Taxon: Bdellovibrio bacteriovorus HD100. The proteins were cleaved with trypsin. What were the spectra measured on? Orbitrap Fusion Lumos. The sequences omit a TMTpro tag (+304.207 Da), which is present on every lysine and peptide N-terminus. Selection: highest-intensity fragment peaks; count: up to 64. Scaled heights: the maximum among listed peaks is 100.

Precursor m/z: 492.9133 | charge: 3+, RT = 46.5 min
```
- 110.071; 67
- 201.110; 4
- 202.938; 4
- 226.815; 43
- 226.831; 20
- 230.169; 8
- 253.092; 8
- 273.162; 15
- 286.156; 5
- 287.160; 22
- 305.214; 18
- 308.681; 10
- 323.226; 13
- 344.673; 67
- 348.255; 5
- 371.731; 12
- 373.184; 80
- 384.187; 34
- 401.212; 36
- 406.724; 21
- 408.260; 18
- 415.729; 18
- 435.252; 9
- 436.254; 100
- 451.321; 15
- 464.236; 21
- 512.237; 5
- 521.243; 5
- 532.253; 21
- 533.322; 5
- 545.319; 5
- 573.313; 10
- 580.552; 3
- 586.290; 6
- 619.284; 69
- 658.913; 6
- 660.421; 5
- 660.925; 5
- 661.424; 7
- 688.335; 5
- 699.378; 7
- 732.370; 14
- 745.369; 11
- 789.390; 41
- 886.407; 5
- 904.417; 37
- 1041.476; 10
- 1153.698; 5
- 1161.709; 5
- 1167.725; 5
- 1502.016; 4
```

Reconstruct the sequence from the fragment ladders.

With a charge of 3+, the precursor at m/z 492.9133 amounts to 1475.718 Da as a neutral molecule.

y-ion series, C-terminus onward, starting at 19.018 (water plus a proton):
y 401.212: +382.194 = a gap, not read here
y 532.253: +131.041 = M
y 619.284: +87.031 = S
y 732.370: +113.086 = L/I
y 789.390: +57.020 = G
y 904.417: +115.027 = D
y 1041.476: +137.059 = H
From the final y ion to the full peptide (MH+): 435.25 = M with the terminal +304.21

Series: b; read from: N-terminus; start: a proton (1.007):
b1 436.254: +435.247 = M with the terminal +304.21
b2 573.313: +137.059 = H
b3 688.335: +115.022 = D

Partial sequence: MHDGLSM(382.194 Da). L = Leu or Ile.

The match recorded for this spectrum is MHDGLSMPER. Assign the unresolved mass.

382.194 Da is PER, whose residues add up to 382.196.
The whole peptide comes to 1475.719 Da, against 1475.718 measured.

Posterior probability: 0.99
Peak annotations:
401.212,y3
201.110,y3 2+
532.253,y4
619.284,y5
732.370,y6
789.390,y7
904.417,y8
1041.476,y9
521.243,y9 2+
436.254,b1
573.313,b2
287.160,b2 2+
688.335,b3
344.673,b3 2+
373.184,b4 2+
384.187,y3-NH3
886.407,y8-H2O
512.237,y9-H2O 2+
464.236,b6-H2O 2+
408.260,a1
545.319,a2
253.092,internal HD
110.071,imm H
305.214,cleaved tag